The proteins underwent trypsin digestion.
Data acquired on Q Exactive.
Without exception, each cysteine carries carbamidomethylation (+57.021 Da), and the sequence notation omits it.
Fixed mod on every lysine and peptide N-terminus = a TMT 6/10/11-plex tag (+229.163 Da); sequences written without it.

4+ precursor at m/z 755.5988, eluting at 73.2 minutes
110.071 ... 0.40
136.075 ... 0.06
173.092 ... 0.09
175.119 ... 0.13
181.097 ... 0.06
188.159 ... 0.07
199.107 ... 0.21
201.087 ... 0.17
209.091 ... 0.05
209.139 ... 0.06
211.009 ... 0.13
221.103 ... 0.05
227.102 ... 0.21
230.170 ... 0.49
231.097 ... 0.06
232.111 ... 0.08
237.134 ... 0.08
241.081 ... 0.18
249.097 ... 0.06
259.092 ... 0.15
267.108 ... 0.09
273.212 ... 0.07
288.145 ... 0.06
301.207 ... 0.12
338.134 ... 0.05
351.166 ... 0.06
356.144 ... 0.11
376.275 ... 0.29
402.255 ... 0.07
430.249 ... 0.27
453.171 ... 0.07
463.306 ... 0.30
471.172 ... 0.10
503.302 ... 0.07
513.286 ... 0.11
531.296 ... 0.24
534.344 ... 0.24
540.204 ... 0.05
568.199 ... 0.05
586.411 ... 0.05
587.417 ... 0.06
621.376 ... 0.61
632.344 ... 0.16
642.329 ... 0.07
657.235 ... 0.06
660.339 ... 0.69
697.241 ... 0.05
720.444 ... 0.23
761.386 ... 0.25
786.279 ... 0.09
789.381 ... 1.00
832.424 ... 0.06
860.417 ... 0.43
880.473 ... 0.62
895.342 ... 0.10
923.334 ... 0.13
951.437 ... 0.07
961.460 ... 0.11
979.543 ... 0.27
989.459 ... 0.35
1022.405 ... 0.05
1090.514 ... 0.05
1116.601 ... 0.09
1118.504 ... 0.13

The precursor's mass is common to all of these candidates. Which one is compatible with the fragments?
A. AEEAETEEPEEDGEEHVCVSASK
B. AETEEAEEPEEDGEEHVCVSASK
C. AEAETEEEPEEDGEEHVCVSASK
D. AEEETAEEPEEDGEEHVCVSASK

It's B: AETEEAEEPEEDGEEHVCVSASK. Series b and y, matched ions: 14 for A, 17 for B, 14 for C and 15 for D.

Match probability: 0.99
Peaks accounted for: 376.275 (y1); 463.306 (y2); 534.344 (y3); 621.376 (y4); 720.444 (y5); 880.473 (y6); 979.543 (y7); 1116.601 (y8); 951.437 (y15 2+); 301.207 (b1); 430.249 (b2); 531.296 (b3); 660.339 (b4); 789.381 (b5); 860.417 (b6); 989.459 (b7); 1118.504 (b8); 513.286 (b3-H2O); 642.329 (b4-H2O); 273.212 (a1); 402.255 (a2); 503.302 (a3); 632.344 (a4); 761.386 (a5); 832.424 (a6); 961.460 (a7); 1090.514 (a8); 173.092 (internal-EA-CO); 199.107 (internal-EP-CO); 201.087 (internal-EA); 209.091 (internal-EP-H2O); 209.139 (internal-HV-CO); 227.102 (internal-EP); 231.097 (internal-ET); 237.134 (internal-HV); 241.081 (internal-EE-H2O); 249.097 (internal-EH-H2O); 259.092 (internal-EE); 267.108 (internal-EH); 338.134 (internal-EEP-H2O); 356.144 (internal-EEP); 453.171 (internal-GEEH); 471.172 (internal-PEED); 657.235 (internal-PEEDGE); 110.071 (imm(H)); 230.170 (tag ion)